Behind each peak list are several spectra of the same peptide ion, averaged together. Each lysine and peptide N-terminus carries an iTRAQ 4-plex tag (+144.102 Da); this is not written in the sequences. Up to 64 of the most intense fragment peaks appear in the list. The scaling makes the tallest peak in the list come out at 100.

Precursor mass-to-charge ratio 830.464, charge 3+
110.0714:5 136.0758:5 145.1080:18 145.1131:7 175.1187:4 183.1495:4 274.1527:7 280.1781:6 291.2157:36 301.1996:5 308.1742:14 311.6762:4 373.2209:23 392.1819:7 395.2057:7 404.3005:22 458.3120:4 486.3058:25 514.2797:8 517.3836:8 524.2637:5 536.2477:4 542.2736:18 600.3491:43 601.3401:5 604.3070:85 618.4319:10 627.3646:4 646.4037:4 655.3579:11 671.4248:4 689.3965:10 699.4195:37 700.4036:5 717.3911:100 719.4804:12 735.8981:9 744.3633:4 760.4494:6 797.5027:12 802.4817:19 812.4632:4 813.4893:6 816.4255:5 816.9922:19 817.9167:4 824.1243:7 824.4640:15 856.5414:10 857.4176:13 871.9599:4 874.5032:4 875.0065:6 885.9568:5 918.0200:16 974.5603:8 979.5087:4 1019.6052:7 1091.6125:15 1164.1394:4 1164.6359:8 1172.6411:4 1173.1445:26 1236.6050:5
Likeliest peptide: YSFLSDLNNKYHTTIIK [high, 99%]
Chemical formula: C107[13C]9H181N26[15N]3O31
Protein: Merozoite surface protein P92 (PF92, Q8ID66)
Position in protein: 418-434
Species: Plasmodium falciparum
Order not shown by the fragments: none
Matched peaks: Imm-H (110.0714), Imm-Y (136.0758), cleaved tag (145.1080), a1 (280.1781), y1 (291.2157), b1 (308.1742), b2 (395.2057), y2 (404.3005), a3 (514.2797), y3 (517.3836), b3-18 (524.2637), b3 (542.2736), y4 (618.4319), a4 (627.3646), y8^2 (646.4037), b4 (655.3579), y5 (719.4804), b10^2 (735.8981), y10^2 (760.4494), y11^2 (816.9922), parent-18^3 (824.4640), y6 (856.5414), b6 (857.4176), y12^2 (874.5032), y12^2 13C (875.0065), b12^2 (885.9568), y13^2 (918.0200), y14^2 (974.5603), y7 (1019.6052), y16^2 (1091.6125)

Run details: Source organism: Plasmodium falciparum. Ions fragmented via HCD.